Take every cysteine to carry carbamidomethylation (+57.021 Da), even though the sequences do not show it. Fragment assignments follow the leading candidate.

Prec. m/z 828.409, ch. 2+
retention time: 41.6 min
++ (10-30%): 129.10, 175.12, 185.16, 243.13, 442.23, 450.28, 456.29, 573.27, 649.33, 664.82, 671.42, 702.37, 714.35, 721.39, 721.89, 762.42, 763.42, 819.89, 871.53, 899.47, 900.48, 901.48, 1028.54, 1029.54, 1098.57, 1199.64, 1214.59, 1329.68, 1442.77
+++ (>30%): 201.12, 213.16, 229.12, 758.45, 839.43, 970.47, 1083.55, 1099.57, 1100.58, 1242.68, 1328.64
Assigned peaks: y3 = 450.28; y5 = 702.37; y6 = 839.43; y7 = 970.47; y8 = 1083.55; y9 = 1214.59; y10 = 1328.64; y10^2 = 664.82; y11^2 = 714.35; b2 = 229.12; b4 = 442.23; b5 = 573.27; y1-18 = 129.10; a2 = 201.12; prec-17^2 = 819.89
Assignment: DIVNMLMHHDRFK
Match probability: 99%
Mods: none; Molecular formula: C72H114N22O19S2; Bonds covered: 8 of 12; Order not fixed by the main ion series: D1-I2, H9-D10, R11-K13

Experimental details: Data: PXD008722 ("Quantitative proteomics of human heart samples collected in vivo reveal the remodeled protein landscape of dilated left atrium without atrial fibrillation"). Sample species: Homo sapiens. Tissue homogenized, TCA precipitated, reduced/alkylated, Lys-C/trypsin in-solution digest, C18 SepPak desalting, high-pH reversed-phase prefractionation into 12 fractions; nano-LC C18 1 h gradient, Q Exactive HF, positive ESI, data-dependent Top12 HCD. Conditions of this sample: material: right atrium biopsy; clinical group: mitral valve regurgitation; fraction: 5. The proteins had been digested by trypsin. Precursor fragmentation: HCD.